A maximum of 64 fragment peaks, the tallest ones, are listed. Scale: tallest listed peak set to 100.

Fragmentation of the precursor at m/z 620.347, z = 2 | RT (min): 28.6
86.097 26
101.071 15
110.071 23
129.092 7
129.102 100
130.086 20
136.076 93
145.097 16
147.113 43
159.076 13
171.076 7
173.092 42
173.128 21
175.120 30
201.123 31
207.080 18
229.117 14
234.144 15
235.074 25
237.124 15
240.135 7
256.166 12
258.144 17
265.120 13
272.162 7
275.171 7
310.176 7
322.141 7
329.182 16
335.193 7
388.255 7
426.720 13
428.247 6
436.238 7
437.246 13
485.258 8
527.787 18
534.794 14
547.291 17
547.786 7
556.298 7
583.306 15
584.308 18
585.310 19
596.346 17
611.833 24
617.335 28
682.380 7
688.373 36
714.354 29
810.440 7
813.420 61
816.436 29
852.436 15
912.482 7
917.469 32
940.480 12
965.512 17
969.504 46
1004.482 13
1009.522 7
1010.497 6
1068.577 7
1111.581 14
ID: KGPFVDAHLQK
Conf.: 0.99
Mods: none | Intensity explained: 34% | Cleavages seen: 7 of 10 | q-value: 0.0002 | Order not shown by the fragments: P3-F4, V5-D6, A7-H8
Marked peaks: 129.102 = y1-H2O, 147.113 = y1, 86.097 = immonium L/I, 611.833 = precursor-NH3++, 110.071 = immonium H, 130.086 = y1-NH3, 527.787 = y9++, 547.291 = b10++, 596.346 = y5, 965.512 = b9, 258.144 = y2-NH3, 101.071 = immonium Q, 852.436 = b8, 1111.581 = y10, 426.720 = b8++, 940.480 = y8-NH3, 556.298 = y10++, 275.171 = y2, 388.255 = y3, 547.786 = y10-NH3++, 810.440 = y7
Likely also present: M(+15.99)SSSM(+15.99)VFTTSK/2 at m/z 619.28, with 234.144 = y2, 235.074 = b2, 335.193 = y3, 436.238 = y4, 583.306 = y5, 682.380 = y6

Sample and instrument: Cleavage enzyme: trypsin.